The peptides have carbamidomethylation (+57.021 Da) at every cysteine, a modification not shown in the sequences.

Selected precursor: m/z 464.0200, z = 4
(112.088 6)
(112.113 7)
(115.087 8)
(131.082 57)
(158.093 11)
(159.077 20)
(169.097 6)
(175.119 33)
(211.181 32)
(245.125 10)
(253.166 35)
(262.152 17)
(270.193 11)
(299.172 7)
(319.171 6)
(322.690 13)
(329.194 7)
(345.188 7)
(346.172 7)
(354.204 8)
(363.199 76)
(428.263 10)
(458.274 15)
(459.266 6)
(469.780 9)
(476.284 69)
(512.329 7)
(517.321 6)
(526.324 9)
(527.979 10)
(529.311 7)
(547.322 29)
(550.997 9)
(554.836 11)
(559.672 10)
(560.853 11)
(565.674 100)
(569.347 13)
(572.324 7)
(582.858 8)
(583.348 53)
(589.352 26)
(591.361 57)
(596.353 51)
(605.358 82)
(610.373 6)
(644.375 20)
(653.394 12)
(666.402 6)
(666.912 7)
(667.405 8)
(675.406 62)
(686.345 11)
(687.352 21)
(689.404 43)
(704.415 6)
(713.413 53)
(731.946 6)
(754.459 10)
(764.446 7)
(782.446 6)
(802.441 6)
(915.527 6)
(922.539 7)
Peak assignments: 175.12 y1 | 262.15 y2 | 363.20 y3 | 476.28 y4 | 547.32 y5 | 644.38 y6 | 322.69 y6++ | 802.44 y8 | 915.53 y9 | 713.41 y14++ | 527.98 y15+++ | 565.67 y16+++ | 589.35 y17+++ | 159.08 b2 | 428.26 b4 | 469.78 b9++ | 526.32 b10++ | 554.84 b11++ | 605.36 b12++ | 689.40 b14++ | 158.09 y1-NH3 | 245.13 y2-NH3 | 345.19 y3-H2O | 346.17 y3-NH3 | 458.27 y4-H2O | 529.31 y5-H2O | 704.42 y14-H2O++ | 764.45 b8-H2O | 517.32 b10-H2O++ | 596.35 b12-H2O++ | 131.08 a2 | 169.10 int PA | 270.19 int LR | 112.09 Imm-R-NH3
Putative peptide: SALRPSGLRLGTPALTSR (confidence 0.90)
Modified residues: none
Monoisotopic mass: 1852.0643 Da
Explained intensity: 65%
Taxon: Homo sapiens

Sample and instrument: The sample derives from Homo sapiens. Enzyme used for proteolysis: trypsin. Fragmentation: HCD.